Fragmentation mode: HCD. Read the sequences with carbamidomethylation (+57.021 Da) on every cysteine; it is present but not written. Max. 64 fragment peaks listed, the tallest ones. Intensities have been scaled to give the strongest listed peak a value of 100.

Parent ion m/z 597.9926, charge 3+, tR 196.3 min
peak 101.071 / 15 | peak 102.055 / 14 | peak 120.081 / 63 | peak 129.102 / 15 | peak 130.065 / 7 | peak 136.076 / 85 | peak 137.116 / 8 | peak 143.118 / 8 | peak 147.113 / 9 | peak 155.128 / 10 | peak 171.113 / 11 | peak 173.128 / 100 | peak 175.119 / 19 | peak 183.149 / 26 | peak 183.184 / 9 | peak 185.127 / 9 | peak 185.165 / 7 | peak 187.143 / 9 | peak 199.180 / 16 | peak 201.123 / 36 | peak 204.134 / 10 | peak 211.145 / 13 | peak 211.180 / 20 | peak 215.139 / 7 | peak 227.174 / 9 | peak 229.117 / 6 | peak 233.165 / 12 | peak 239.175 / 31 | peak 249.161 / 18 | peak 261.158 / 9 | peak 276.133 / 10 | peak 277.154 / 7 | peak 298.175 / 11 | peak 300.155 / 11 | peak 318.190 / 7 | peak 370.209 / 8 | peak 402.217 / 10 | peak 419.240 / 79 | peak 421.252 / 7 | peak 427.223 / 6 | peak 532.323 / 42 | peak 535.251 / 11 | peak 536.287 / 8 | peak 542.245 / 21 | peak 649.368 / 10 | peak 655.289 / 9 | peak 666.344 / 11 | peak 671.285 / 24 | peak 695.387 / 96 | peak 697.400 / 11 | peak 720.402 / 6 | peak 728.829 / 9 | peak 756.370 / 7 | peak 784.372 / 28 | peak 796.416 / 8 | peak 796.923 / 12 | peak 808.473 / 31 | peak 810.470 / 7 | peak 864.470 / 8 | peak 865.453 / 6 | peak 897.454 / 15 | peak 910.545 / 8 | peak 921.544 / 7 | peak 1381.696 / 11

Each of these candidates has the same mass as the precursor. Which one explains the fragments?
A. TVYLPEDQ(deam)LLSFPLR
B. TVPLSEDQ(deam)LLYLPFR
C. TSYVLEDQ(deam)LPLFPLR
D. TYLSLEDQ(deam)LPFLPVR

Option B. Per candidate, the matched b and y ions number 4 for A, 10 for B, 2 for C and 1 for D.

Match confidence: 90%
Alternative assignments: TVPLSEDQLLYLPFR with an M+1 precursor - 5%
Explained peaks under the best match: 173.13 is a2; 695.39 is y5; 136.08 is immonium Y; 419.24 is y3; 120.08 is immonium F; 532.32 is y4; 201.12 is b2; 808.47 is y6; 183.15 is int. PL-CO; 671.29 is int. PLSEDQ(deam); 542.25 is int. PLSED; 175.12 is y1; 249.16 is int. LY-CO; 199.18 is int. LL-CO; 102.06 is immonium E; 211.15 is int. PL; 796.92 is y13^2 isotope; 1381.70 is y11; 298.18 is b3; 402.22 is y3-NH3; 227.17 is int. LL; 796.42 is y13^2; 277.15 is int. LY; 921.54 is y7